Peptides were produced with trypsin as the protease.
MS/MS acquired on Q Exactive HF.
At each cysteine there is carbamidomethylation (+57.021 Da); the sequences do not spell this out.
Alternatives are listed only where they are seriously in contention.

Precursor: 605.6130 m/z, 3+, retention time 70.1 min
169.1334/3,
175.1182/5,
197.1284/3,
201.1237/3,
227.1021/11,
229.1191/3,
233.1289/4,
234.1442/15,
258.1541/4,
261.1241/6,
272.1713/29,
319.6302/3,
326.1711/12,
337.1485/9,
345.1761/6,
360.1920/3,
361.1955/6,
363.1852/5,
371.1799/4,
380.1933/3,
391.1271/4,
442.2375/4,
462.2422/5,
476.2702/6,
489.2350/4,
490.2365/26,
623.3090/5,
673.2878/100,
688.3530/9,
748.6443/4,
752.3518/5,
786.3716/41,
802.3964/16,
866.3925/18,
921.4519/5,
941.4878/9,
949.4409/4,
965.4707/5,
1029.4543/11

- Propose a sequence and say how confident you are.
  TREGNDLYNEM[+15.9949]IESK, probability 0.99

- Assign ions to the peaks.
  b6: 673.29
b7: 786.37
y7: 866.39
y7-CH4SO: 802.40
y2: 234.14
y8: 1029.45
y6-CH4SO: 688.35
b6²⁺: 337.15
internal M[+15.9949]I: 261.12
y4: 476.27
y3-H2O: 345.18
y3: 363.19
y5: 623.31
y6: 752.35
b8: 949.44
internal NEM[+15.9949]: 391.13
b2: 258.15
internal DL: 229.12
internal DL-CO: 201.12